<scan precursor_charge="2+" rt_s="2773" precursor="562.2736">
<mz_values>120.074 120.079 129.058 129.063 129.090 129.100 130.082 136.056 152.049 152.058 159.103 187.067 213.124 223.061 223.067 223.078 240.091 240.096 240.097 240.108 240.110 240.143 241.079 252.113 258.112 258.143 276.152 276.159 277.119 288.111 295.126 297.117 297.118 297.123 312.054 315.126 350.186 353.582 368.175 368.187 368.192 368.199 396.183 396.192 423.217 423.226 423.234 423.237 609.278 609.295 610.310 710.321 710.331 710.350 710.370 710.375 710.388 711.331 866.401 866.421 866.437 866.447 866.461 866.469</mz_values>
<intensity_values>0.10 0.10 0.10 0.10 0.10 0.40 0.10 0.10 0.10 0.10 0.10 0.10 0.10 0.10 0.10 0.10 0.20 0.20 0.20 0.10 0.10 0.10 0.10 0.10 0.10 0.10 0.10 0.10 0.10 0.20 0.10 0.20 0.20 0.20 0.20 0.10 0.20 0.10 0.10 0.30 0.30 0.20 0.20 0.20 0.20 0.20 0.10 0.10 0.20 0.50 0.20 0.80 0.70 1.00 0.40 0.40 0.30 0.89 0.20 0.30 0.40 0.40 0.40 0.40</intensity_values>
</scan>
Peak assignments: {"276.159": "y2 +EK", "423.226": "y3 +F", "609.295": "y5 +GE", "710.331": "y6 +T", "866.421": "y8 +GV", "258.112": "b2 +EQ", "315.126": "b3 +G", "258.143": "y2-H2O", "240.097": "b2-H2O", "241.079": "b2-NH3", "297.118": "b3-H2O", "396.192": "b4-H2O", "120.079": "Imm-F"}
Peptide call: EQGVTGEFEK
Conf.: very strong, 99%
Modifications: none
Molecular formula: C48H74N12O19
Theoretical neutral mass: 1122.5193 Da
Intensity explained: 20%
Bonds covered: 6 of 9
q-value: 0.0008
Protein: Long-chain-fatty-acid--CoA ligase (CHLRE_13g566650v5, A0A2K3CZB0)
Protein positions: 579-588

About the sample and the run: Taxonomy: Chlamydomonas reinhardtii. Cleavage enzyme: trypsin. Mass spectrometer used: TripleTOF 5600.